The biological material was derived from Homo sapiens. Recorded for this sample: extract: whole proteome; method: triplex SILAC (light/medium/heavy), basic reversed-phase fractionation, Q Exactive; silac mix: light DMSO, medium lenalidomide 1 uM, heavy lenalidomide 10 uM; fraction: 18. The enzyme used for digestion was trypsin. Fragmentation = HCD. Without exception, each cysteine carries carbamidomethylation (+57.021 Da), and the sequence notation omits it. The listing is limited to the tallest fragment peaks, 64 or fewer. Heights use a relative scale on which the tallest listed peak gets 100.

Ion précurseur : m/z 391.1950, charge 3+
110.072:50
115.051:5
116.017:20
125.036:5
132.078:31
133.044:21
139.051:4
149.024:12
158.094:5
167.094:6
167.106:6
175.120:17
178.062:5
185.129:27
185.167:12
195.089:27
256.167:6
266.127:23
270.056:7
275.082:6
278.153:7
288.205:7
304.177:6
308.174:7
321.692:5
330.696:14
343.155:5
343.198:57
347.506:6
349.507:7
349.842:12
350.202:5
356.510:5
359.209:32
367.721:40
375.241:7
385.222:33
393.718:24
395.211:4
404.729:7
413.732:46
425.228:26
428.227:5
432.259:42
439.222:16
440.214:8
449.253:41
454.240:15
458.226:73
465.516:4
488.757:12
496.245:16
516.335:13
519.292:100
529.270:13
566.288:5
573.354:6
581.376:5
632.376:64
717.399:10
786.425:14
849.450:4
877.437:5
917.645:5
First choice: NCAGHLSGSLR
Assignment confidence: confident, 99%
Mods: only the fixed ones
Error: +5.8 ppm
Backbone bonds with an ion: 10 of 10
Peak labels: 110.072: H immonium, 133.044: C(cam) immonium, 158.094: y1-NH3, 175.120: y1, 266.127: int(AGH), 275.082: b2, 288.205: y2, 308.174: int(GHL), 375.241: y3, 385.222: y7²⁺, 404.729: y8-H2O²⁺, 413.732: y8²⁺, 432.259: y4, 449.253: y9²⁺, 519.292: y5, 529.270: y10²⁺, 632.376: y6